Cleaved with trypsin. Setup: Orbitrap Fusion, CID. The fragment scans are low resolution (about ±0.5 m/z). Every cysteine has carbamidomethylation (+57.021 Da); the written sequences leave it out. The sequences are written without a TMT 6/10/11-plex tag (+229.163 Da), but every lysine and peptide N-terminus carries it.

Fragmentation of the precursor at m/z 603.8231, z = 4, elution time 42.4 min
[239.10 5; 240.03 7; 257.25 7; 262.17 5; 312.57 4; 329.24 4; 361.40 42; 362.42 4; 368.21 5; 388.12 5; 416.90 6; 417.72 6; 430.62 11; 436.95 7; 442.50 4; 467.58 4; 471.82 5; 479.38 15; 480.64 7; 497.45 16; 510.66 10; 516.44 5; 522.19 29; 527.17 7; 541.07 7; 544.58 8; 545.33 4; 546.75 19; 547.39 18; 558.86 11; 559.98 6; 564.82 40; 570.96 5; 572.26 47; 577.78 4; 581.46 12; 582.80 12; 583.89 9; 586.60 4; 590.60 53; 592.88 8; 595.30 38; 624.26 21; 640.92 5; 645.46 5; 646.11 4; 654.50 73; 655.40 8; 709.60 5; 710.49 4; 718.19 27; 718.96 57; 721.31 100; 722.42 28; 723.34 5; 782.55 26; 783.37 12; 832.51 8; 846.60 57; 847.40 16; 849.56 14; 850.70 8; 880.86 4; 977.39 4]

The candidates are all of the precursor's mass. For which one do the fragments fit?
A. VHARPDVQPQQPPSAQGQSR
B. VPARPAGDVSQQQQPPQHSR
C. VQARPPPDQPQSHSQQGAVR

It is B, VPARPAGDVSQQQQPPQHSR. The matched b and y ions number 5 for A, 18 for B and 5 for C.

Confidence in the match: 0.99
Labelled peaks: 262.17 = y2, 329.24 = b1, 361.40 = y6²⁺, 479.38 = b3-H2O, 497.45 = b3 or b8²⁺, 527.17 = y4, 546.75 = b9²⁺, 581.46 = b10-H2O²⁺ or y16-H2O³⁺, 590.60 = b10²⁺, 624.26 = y5, 654.50 = b11²⁺, 721.31 = y6, 722.42 = y6 M+1, 782.55 = b13²⁺, 846.60 = b14²⁺, 849.56 = y7, 850.70 = y7 M+1, 977.39 = y8